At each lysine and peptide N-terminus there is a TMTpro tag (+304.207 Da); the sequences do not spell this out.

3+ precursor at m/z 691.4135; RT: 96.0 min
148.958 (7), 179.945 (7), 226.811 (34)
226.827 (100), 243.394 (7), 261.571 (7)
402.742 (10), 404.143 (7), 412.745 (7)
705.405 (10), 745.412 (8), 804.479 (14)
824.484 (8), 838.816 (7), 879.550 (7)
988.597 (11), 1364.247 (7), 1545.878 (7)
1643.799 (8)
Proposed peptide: ATDLVLAFLPFEK
P(correct): 0.90
Modified residues: only the fixed ones
Chemical formula: C87[13C]14H160N16[15N]4O25
Calculated monoisotopic mass: 2071.2215 Da
Order taken from the database: A1-L4, L6-A7, F8-L9, P10-K13
Explained peaks:
148.958 (7) [unassigned], 179.945 (7) [unassigned], 226.811 (34) [unassigned]
226.827 (100) [unassigned], 243.394 (7) [unassigned], 261.571 (7) [unassigned]
402.742 (10) [unassigned], 404.143 (7) [unassigned], 412.745 (7) [y4^2+]
705.405 (10) [b4], 745.412 (8) [unassigned], 804.479 (14) [b5]
824.484 (8) [y4], 838.816 (7) [unassigned], 879.550 (7) [unassigned]
988.597 (11) [b7], 1364.247 (7) [unassigned], 1545.878 (7) [unassigned]
1643.799 (8) [unassigned]

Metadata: Protease: trypsin. Source instrument: Orbitrap Fusion Lumos.